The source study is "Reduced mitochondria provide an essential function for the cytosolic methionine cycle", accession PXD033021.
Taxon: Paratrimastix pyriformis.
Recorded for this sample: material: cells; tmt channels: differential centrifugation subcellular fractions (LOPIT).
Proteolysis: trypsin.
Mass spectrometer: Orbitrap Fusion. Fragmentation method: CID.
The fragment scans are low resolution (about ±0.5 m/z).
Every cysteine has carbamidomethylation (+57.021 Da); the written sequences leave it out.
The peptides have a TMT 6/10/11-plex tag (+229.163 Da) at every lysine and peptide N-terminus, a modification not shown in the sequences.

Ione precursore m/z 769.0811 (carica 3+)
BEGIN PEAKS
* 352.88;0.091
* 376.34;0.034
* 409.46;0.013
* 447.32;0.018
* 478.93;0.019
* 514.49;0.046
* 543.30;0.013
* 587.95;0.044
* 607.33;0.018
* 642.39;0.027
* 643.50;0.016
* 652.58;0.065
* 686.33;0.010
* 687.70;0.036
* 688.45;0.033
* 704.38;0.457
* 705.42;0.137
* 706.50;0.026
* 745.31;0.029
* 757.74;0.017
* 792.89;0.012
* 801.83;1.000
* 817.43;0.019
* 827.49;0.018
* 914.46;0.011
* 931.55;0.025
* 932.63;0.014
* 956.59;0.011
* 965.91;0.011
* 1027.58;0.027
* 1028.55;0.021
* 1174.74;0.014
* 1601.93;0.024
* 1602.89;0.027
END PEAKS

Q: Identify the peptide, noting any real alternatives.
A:
  EALVGQEAFEANLPCAK (prob. 99%)

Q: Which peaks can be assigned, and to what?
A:
352.88  y4++
376.34  y1
447.32  y2
514.49  b8++
543.30  b3
587.95  b9++
607.33  y3
642.39  b4
652.58  b10++
687.70  b11++
704.38  y4
705.42  y4 13C
745.31  b12++
801.83  b13++
827.49  b6
931.55  y6
932.63  y6 13C
1027.58  b8
1028.55  b8 13C
1174.74  b9
1601.93  b13
1602.89  b13 13C

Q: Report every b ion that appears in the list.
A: b3, b4, b6, b8, b9, b10, b11, b12 and b13.

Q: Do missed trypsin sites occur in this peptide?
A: None.